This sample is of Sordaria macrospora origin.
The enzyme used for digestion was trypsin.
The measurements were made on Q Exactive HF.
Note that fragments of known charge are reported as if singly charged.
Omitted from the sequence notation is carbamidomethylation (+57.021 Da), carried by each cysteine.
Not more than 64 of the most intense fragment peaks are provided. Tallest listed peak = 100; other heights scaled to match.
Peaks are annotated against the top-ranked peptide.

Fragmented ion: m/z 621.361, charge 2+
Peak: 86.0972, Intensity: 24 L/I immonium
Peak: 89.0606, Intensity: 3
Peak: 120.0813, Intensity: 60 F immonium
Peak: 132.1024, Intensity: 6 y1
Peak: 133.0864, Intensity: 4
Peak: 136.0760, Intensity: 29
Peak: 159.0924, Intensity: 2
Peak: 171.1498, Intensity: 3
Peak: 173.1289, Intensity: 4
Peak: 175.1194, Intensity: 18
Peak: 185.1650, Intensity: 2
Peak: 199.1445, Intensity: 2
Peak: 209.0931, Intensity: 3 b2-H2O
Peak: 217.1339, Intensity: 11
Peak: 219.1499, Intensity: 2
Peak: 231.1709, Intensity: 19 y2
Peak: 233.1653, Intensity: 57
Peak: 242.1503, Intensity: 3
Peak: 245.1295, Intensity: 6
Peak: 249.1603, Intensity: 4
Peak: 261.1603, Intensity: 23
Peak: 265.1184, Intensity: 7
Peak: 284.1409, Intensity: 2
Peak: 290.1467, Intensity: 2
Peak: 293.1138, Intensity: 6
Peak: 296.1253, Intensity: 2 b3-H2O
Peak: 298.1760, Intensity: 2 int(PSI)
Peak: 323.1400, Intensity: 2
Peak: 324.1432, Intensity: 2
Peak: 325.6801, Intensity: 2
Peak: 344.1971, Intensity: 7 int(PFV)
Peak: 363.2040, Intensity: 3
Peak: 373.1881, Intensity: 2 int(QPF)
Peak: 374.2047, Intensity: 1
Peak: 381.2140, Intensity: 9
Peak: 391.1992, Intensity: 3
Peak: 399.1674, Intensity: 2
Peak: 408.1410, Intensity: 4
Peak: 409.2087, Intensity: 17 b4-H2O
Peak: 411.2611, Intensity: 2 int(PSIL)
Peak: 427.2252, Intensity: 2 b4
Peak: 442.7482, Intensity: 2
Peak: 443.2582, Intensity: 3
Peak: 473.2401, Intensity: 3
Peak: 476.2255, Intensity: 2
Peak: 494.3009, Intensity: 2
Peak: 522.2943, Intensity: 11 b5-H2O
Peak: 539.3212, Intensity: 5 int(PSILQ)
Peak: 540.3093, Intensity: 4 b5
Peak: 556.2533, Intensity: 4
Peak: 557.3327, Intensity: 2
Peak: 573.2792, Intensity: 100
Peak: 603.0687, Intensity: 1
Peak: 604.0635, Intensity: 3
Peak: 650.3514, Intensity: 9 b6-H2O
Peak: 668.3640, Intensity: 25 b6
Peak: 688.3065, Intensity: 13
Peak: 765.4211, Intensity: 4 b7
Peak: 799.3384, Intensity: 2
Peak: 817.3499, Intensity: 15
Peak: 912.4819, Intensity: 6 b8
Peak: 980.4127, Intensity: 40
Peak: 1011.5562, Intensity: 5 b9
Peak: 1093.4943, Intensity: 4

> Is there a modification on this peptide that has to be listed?
No.

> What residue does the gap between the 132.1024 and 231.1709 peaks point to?
Here the gap is 99.0685, a match for valine (V) with its residue mass of 99.0684.

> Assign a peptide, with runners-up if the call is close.
EPSILQPFVVL
Confidence: very strong, 99%